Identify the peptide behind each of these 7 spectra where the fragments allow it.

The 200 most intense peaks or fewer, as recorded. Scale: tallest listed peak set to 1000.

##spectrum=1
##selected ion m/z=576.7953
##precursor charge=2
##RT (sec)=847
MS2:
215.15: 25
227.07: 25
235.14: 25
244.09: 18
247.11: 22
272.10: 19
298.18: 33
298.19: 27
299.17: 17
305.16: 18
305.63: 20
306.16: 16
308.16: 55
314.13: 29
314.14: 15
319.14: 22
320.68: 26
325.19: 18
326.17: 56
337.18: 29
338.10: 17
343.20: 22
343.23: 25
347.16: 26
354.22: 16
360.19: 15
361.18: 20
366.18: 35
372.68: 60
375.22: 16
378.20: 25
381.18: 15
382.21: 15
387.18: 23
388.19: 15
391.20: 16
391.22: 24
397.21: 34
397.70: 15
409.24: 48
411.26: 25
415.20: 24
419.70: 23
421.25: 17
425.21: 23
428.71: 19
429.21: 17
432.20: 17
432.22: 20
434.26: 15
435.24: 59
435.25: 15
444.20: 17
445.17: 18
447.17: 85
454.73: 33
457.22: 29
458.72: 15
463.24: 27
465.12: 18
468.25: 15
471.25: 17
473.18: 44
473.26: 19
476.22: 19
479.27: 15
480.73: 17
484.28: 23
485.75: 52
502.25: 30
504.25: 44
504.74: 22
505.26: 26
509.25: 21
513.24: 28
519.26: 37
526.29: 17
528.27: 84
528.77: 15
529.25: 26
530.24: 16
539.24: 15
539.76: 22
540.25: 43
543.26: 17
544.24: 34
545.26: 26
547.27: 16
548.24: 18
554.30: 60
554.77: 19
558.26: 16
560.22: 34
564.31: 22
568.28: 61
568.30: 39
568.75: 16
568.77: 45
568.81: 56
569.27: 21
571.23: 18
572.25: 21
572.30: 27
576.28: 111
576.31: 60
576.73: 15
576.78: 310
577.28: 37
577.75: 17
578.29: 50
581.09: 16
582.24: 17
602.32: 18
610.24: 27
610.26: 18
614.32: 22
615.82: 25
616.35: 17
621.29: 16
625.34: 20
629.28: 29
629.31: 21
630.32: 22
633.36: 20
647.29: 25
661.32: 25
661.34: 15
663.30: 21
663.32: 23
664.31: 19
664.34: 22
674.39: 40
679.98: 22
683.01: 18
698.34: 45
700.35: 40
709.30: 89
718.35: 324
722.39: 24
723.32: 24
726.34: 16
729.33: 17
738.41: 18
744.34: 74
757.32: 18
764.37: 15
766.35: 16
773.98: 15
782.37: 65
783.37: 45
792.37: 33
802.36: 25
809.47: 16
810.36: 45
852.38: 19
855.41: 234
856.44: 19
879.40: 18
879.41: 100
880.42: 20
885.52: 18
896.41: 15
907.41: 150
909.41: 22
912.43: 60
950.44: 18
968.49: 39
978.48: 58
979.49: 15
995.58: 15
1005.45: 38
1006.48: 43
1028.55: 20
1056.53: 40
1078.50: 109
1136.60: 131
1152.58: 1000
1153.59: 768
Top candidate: PSIHGHDYVK
Match probability: 99%
Mass error: +3.2 ppm; Intensity explained: 44%; Organism: Mus musculus; Observed mass: 1151.576 Da; Residues whose order the peaks leave open: none
Ions assigned: 298.18 is b3, 306.16 is b6-18^2+, 372.68 is b7^2+, 409.24 is y3, 419.70 is y7-17^2+, 435.24 is b4, 447.17 is internal HGHD, 473.18 is internal GHDY, 519.26 is y9-18^2+, 528.27 is y9^2+, 568.28 is prec-17^2+, 629.31 is b6, 661.32 is y5, 700.35 is y6-18, 718.35 is y6, 726.34 is b7-18, 744.34 is b7, 855.41 is y7, 879.41 is a8, 880.42 is a8 13C, 907.41 is b8, 968.49 is y8, 978.48 is a9, 1006.48 is b9, 1152.58 is prec, 1153.59 is prec 13C

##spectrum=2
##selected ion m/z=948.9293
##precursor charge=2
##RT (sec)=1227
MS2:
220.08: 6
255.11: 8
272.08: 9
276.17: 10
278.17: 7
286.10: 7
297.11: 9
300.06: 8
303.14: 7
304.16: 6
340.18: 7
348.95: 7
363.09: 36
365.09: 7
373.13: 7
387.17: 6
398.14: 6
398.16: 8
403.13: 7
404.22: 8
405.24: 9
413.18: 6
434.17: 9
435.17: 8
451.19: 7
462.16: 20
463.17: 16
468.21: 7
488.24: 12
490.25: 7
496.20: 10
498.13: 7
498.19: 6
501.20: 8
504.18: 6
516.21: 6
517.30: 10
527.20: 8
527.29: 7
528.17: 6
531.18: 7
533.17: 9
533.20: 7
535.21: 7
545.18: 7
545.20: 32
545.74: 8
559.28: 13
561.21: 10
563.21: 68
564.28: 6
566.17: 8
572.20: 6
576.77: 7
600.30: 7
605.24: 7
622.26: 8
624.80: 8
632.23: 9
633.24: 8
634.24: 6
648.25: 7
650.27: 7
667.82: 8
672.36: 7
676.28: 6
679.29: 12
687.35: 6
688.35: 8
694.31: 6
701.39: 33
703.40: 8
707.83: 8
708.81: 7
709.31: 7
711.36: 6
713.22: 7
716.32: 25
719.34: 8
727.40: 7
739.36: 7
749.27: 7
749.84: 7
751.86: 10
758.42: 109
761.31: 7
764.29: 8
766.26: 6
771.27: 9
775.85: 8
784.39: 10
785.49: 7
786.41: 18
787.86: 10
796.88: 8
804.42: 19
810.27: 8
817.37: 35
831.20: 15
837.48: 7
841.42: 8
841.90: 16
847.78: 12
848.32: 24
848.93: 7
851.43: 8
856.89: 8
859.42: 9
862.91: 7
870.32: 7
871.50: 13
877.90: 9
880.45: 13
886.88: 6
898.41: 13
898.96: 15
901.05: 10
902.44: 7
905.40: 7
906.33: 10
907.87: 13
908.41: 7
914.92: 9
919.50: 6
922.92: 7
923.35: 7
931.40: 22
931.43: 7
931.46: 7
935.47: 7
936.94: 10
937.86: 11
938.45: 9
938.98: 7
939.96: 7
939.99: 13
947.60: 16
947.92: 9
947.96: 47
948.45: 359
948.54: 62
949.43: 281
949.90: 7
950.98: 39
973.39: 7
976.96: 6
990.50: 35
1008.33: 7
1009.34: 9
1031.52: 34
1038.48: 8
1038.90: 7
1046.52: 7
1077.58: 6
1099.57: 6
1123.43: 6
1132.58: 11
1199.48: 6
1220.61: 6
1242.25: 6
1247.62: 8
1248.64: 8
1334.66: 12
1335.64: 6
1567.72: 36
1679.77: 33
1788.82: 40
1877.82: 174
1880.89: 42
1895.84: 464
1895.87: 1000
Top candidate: SC[+57.0215]DVTSN[+0.9840]TC[+57.0215]LGPSIQTR
Match probability: 85%
Close rivals: SC[+57.0215]DVTSNTC[+57.0215]LGPSIQTR at M+1, probability 10%
A deamidated peptide is hard to tell from a heavier isotope of the unmodified one.
Mass error: +4.6 ppm; Intensity explained: 12%; Organism: Mus musculus; Observed mass: 1895.844 Da; Residues whose order the peaks leave open: C2-D3, P12-S13, T16-R17
Ions assigned for the leading candidate: 220.08 is a2, 276.17 is y2, 363.09 is b3, 404.22 is y3, 434.17 is a4, 462.16 is b4, 517.30 is y4, 545.20 is b5-18, 563.21 is b5, 632.23 is b6-18, 633.24 is b6-18 13C, 634.24 is b6-18 13C2, 667.82 is y12^2+, 701.39 is y6, 758.42 is y7, 848.32 is b8-18, 871.50 is y8, 905.40 is y16^2+, 1008.33 is b9-18, 1009.34 is b9-17, 1031.52 is y9, 1132.58 is y10, 1247.62 is y11, 1334.66 is y12

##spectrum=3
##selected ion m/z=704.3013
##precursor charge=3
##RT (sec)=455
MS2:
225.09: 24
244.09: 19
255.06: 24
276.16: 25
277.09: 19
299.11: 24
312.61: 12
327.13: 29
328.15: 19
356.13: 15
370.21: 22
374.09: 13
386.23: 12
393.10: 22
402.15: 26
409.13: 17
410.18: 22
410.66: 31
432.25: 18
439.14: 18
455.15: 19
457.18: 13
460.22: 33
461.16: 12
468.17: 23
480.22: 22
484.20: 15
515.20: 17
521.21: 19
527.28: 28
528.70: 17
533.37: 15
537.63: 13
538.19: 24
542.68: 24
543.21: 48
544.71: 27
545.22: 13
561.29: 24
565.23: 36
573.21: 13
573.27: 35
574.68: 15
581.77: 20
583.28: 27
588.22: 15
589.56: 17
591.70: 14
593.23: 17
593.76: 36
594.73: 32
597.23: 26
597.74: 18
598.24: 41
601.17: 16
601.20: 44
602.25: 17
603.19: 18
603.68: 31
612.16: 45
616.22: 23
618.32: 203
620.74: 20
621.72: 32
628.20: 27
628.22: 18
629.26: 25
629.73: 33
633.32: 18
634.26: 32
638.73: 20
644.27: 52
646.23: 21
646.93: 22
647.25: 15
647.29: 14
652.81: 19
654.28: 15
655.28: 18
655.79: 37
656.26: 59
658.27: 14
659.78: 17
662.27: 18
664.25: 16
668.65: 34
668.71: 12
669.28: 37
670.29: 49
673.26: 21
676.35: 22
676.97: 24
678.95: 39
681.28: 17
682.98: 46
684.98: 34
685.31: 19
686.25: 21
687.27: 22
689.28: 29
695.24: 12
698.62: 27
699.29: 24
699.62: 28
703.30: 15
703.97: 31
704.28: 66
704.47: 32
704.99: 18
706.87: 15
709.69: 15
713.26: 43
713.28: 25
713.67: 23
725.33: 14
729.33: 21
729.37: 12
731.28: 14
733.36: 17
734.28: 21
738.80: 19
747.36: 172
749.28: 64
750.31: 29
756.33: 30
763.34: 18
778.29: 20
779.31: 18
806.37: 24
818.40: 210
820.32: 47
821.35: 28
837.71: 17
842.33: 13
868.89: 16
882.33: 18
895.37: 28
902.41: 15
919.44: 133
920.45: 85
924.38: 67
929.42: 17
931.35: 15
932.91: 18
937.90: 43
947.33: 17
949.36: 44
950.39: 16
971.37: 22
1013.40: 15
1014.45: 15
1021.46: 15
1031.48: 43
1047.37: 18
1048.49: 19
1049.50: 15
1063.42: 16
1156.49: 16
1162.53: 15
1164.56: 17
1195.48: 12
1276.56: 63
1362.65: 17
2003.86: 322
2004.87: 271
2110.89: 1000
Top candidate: RM[+15.9949]QN[+0.9840]DSAENETAEGEEKR
Match probability: 85%
Close rivals: RM[+15.9949]Q[+0.9840]NDSAENETAEGEEKR, probability 15%
The fragments leave the site open.
Mass error: -2.3 ppm; Intensity explained: 40%; Organism: Mus musculus; Observed mass: 2109.882 Da; Residues whose order the peaks leave open: R1-D5, E16-R18
Ions assigned for the leading candidate: 402.15 is b7-17^2+, 410.66 is b7^2+, 432.25 is y3, 460.22 is y8^2+, 561.29 is y4, 573.27 is y10-17^2+, 581.77 is y10^2+, 588.22 is b10-17^2+, 618.32 is y5, 638.73 is b11-17^2+, 647.25 is b11^2+, 662.27 is b5, 698.62 is prec-17^3+, 725.33 is y13^2+, 729.33 is y6-18, 731.28 is b6-18, 747.36 is y6, 749.28 is b6, 818.40 is y7, 820.32 is b7, 895.37 is y16-18^2+, 902.41 is y8-17, 919.44 is y8, 920.45 is y8 13C, 931.35 is b8-18, 949.36 is b8, 1031.48 is y9-17, 1048.49 is y9, 1049.50 is y9 13C, 1063.42 is b9, 1162.53 is y10, 2110.89 is prec

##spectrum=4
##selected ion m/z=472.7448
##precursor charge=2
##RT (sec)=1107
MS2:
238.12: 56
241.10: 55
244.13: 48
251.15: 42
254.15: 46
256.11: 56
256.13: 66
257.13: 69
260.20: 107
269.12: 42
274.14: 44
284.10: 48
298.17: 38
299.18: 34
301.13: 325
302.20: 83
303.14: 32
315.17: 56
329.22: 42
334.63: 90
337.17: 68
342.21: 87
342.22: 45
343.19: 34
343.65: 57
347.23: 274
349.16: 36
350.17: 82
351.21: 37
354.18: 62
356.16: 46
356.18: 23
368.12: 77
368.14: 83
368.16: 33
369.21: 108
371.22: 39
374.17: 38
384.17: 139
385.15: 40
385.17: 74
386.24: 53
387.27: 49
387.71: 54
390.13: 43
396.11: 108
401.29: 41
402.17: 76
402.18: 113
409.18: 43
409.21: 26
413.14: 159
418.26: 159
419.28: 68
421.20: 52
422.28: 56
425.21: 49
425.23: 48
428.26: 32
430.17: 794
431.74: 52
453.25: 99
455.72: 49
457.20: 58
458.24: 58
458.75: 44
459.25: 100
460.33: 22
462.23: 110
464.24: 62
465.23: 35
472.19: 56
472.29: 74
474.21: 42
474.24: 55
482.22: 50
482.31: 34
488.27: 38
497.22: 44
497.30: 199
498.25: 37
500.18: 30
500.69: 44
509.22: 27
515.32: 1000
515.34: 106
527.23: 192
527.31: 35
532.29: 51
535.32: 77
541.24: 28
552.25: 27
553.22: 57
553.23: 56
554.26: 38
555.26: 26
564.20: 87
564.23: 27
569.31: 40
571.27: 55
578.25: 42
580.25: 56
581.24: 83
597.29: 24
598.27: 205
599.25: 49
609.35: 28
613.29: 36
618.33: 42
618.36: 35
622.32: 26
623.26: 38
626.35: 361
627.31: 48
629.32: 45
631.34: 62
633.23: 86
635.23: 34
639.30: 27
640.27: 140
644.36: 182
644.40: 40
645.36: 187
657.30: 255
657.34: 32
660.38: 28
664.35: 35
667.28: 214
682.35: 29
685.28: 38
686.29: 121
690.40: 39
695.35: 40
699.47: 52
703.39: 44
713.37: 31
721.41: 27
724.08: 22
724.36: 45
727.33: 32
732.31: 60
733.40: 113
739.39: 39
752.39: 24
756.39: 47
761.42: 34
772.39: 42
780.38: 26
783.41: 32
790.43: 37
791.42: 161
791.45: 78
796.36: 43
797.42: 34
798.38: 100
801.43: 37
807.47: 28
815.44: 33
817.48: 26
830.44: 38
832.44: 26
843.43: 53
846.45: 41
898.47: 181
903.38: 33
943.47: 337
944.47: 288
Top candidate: none found
Observed mass: 943.475 Da

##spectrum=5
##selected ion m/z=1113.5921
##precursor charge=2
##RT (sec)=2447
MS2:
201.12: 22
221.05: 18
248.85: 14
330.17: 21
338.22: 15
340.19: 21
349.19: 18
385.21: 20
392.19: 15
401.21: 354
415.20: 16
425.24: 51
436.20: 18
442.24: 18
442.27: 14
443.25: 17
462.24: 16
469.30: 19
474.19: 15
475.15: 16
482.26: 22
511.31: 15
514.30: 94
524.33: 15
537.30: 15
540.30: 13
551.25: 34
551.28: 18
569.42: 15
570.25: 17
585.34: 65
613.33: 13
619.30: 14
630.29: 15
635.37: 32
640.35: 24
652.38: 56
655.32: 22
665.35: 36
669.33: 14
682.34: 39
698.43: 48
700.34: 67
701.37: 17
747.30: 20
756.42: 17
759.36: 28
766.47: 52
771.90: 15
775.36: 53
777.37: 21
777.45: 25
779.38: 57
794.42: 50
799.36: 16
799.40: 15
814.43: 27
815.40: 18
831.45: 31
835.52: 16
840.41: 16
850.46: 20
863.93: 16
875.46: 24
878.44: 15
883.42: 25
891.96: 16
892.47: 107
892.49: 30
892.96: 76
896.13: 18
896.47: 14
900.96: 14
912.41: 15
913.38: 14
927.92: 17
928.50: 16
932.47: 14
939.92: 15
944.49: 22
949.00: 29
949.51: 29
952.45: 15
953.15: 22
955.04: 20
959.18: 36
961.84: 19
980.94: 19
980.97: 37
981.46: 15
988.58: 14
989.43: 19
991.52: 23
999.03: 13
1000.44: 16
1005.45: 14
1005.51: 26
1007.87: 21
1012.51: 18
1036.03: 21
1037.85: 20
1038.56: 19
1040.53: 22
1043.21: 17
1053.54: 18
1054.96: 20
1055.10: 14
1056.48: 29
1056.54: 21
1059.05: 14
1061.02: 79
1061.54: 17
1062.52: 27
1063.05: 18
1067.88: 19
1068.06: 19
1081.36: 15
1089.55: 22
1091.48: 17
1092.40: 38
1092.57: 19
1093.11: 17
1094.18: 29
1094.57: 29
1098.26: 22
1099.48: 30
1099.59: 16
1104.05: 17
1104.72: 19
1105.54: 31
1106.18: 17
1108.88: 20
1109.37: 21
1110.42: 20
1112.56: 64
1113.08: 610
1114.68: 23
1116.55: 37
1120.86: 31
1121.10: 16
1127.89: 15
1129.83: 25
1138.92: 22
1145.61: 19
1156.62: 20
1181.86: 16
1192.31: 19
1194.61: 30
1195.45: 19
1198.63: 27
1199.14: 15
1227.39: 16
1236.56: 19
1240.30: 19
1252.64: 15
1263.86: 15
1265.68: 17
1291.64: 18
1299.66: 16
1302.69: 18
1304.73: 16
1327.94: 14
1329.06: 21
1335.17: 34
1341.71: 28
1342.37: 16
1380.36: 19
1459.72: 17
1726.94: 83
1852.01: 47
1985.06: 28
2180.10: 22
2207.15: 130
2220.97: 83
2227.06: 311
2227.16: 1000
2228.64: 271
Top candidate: EISLPILC[+57.0215]NASN[+0.9840]GSALAIPER
Match probability: 55%
Close rivals: EISLPILC[+57.0215]N[+0.9840]ASNGSALAIPER, probability 10%; EISLPILC[+57.0215]NASNGSALAIPER at M+1, probability 5%; none of these, probability 30%
A deamidated peptide is hard to tell from a heavier isotope of the unmodified one.
Observed mass: 2225.170 Da
Ions assigned for the leading candidate: 330.17 is b3, 401.21 is y3, 425.24 is b4-18, 514.30 is y4, 540.30 is b5, 585.34 is y5, 635.37 is b6-18, 698.43 is y6, 766.47 is b7, 892.47 is y17^2+, 896.47 is y9-17, 949.00 is y18^2+, 949.51 is y18^2+ 13C, 1040.53 is b9, 1094.57 is b10-17, 1198.63 is b11

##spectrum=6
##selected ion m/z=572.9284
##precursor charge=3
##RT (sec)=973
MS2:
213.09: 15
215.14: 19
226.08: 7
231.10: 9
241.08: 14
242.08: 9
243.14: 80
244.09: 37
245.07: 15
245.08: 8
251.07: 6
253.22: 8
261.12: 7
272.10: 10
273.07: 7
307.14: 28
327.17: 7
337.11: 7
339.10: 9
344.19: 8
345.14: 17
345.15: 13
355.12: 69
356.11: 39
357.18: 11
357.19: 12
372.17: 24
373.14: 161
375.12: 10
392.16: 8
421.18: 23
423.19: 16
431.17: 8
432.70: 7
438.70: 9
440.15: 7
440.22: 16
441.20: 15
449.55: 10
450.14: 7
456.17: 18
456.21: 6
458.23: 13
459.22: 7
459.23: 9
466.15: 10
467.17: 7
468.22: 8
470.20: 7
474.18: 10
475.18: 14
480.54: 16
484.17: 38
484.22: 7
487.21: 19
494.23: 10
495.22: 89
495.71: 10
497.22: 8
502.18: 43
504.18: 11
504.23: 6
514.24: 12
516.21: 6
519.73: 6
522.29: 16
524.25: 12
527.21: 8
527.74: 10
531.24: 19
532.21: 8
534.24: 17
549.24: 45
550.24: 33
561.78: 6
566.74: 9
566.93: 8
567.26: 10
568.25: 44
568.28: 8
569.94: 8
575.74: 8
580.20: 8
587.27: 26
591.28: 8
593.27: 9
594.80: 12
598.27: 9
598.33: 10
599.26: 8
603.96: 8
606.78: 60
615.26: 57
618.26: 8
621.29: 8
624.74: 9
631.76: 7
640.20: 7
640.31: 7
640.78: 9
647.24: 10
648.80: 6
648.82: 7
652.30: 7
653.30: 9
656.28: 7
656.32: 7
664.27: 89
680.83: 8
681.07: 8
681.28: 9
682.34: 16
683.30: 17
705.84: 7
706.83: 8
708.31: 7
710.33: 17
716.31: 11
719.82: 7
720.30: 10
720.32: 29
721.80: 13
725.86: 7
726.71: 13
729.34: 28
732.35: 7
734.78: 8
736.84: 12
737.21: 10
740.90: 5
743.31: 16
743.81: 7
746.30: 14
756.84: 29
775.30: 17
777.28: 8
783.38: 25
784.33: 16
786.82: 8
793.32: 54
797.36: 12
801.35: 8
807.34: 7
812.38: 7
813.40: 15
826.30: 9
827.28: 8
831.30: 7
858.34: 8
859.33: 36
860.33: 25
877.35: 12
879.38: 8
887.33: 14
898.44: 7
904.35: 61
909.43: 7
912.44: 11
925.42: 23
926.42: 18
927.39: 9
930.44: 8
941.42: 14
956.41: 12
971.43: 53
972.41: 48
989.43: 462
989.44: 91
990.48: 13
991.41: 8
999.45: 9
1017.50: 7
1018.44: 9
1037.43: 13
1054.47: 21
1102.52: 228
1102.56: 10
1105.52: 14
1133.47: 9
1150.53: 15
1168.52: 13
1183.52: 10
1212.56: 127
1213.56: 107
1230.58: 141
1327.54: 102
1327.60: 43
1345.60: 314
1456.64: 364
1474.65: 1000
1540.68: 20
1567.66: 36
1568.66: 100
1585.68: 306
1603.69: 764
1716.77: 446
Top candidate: no reliable match
Observed mass: 1715.763 Da

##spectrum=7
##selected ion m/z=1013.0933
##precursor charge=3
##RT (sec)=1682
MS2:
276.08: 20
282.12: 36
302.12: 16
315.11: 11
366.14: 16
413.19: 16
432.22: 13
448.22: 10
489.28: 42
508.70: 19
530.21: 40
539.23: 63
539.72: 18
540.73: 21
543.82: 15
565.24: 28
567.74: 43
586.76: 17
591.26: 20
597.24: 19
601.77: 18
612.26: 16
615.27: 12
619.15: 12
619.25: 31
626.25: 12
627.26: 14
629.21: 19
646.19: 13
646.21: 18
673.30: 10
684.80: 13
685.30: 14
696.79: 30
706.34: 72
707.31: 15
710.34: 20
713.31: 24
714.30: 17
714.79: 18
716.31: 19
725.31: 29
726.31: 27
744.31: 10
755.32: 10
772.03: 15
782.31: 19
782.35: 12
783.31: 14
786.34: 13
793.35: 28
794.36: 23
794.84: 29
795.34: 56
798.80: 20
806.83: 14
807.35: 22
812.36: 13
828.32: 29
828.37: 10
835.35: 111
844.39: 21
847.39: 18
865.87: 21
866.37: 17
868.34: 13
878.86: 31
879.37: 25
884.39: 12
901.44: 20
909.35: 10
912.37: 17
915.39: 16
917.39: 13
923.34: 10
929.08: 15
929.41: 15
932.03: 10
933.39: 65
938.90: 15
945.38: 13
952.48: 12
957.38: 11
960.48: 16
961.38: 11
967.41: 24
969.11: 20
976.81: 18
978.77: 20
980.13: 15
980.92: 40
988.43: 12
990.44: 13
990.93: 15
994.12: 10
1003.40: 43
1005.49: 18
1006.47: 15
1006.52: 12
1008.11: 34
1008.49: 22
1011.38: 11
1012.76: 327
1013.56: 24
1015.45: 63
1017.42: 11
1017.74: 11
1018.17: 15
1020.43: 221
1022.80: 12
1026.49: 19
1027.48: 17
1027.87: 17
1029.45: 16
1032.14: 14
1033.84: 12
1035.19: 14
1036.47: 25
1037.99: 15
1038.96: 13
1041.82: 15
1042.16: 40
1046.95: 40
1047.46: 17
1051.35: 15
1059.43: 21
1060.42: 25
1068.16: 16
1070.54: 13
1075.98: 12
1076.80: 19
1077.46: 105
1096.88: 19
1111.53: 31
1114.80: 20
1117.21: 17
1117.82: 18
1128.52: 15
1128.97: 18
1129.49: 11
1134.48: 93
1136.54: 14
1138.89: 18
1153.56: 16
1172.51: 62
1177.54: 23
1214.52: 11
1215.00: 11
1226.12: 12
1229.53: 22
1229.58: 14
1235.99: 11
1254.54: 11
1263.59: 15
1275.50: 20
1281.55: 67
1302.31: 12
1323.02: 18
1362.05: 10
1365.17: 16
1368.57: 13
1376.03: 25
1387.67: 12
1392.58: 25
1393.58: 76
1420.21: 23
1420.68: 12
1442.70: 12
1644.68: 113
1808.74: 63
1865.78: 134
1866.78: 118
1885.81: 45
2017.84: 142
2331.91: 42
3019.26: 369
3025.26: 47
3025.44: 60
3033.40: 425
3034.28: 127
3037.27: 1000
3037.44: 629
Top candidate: SH[+57.0215]YSSYYGGLGYGYGSFGGPGC[+57.0215]GC[+57.0215]NSIR
Match probability: 65%
Close rivals: [+57.0215]-SHYSSYYGGLGYGYGSFGGPGC[+57.0215]GC[+57.0215]NSIR, probability 5%; none of these, probability 30%
The fragments leave the site open.
Observed mass: 3036.258 Da
Ions assigned for the leading candidate: 282.12 is b2, 489.28 is y4, 530.21 is b9^2+, 539.23 is y10^2+, 567.74 is y11^2+, 586.76 is b10^2+, 615.27 is b11^2+, 619.25 is b5, 684.80 is y13^2+, 685.30 is y13^2+ 13C, 696.79 is b12^2+, 706.34 is y6, 713.31 is y14^2+, 716.31 is b13-18^2+, 725.31 is b13^2+, 782.31 is b6, 783.31 is b6 13C, 794.84 is y15^2+, 806.83 is b14^2+, 835.35 is b15^2+, 878.86 is b16^2+, 879.37 is b16^2+ 13C, 933.39 is y18^2+, 945.38 is b7, 980.92 is b18^2+, 1003.40 is y9-17, 1020.43 is y9, 1046.95 is y21^2+, 1059.43 is b9, 1060.42 is y10-17, 1077.46 is y10, 1134.48 is y11, 1172.51 is b10, 1229.53 is b11, 1281.55 is y12, 1323.02 is b25-18^2+, 1368.57 is y13, 1392.58 is b12, 1808.74 is y17, 1865.78 is y18, 1866.78 is y18 13C, 1885.81 is b17-18, 2017.84 is b19, 2331.91 is b22, 3037.27 is prec

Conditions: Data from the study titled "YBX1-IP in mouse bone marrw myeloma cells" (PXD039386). The sample material stems from Mus musculus. Experimental condition: material: bone marrow myeloma cells; treatment: immunoprecipitation with anti-YBX1 antibody; extract: YBX1 immunoprecipitate, in-gel trypsin digest. Enzymatic digestion was performed using trypsin. Instrument: Q Exactive HF, CID.